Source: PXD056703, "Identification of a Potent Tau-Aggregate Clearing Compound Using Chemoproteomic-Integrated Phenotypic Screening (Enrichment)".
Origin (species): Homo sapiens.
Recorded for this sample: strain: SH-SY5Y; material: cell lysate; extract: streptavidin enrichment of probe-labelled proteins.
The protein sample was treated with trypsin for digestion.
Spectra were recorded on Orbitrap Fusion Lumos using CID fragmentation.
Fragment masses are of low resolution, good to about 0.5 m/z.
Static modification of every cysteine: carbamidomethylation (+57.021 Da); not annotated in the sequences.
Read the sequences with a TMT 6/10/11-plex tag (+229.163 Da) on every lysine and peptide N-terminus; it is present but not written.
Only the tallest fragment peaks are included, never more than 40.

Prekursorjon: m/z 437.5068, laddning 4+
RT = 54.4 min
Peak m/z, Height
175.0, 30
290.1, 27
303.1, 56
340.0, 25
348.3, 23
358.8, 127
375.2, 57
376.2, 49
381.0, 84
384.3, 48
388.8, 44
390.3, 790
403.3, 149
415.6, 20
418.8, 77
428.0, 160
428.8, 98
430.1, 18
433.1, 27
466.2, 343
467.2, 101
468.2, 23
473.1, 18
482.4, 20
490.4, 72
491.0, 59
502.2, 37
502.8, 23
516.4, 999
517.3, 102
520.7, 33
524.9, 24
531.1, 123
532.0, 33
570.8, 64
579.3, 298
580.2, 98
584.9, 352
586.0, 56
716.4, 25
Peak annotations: 175.0 y1+ | 303.1 y2+ | 466.2 y3+ | 579.3 y4+ | 716.4 y5+ | 358.8 y5++ | 403.3 b3++ | 516.4 b5++ | 584.9 b6++ | 390.3 b6+++ | 428.0 b7+++ | 467.2 y3+ 13C | 580.2 y4+ 13C
First choice: KAFPEHLYQR - confident, 99%
Error: -0.1 ppm | Bond coverage: 6 of 9 | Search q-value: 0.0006 | Protein: Dihydropyrimidinase-related protein 1 (CRMP1, Q14194) | Residues: 472-481 | Organism: Homo sapiens | Measured neutral mass: 1745.998 Da | Order not fixed by the main ion series: K1-F3, P4-E5